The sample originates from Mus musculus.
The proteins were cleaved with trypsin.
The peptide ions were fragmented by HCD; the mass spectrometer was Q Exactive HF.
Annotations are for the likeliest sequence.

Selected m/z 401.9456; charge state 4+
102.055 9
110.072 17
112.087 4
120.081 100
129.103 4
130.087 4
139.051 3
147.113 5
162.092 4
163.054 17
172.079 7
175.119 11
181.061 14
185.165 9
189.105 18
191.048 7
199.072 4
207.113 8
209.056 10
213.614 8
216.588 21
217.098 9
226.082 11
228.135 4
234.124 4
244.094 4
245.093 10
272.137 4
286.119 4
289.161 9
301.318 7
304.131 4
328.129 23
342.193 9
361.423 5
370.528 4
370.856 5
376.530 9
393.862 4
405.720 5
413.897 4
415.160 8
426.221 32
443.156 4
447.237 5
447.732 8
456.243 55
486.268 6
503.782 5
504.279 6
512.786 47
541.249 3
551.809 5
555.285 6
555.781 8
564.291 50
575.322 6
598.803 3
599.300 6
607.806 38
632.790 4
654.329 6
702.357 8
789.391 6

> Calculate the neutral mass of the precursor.
The m/z less the proton mass (1.00728), all multiplied by 4, is 1603.753 Da.

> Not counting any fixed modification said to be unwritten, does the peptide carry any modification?
No, none to report.

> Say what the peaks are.
- y1 +R, 175.119
- y2 +N, 289.161
- y3 +H, 426.221
- y3++, 213.614
- y4 +D, 541.249
- y5 +L, 654.329
- y6++ +R, 405.720
- y7++ +T, 456.243
- y8++ +L, 512.786
- y8+++, 342.193
- y9++ +C, 564.291
- y9+++, 376.530
- y10++ +S, 607.806
- b2 +EN, 244.094
- y2-NH3, 272.137
- y7-H2O++, 447.237
- y7-NH3++, 447.732
- y8-H2O++, 503.782
- y9-H2O++, 555.285
- y9-NH3++, 555.781
- y10-H2O++, 598.803
- b2-H2O, 226.082
- a1, 102.055
- int SC-CO, 163.054
- int SC, 191.048
- int SCL, 304.131
- int TRLD, 486.268
- Imm-H, 110.072
- Imm-R-NH3, 112.087
- Imm-F, 120.081
- y8-H2O++ iso1, 504.279

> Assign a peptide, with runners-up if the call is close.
{"ENFSCLTRLDHNR": 0.99}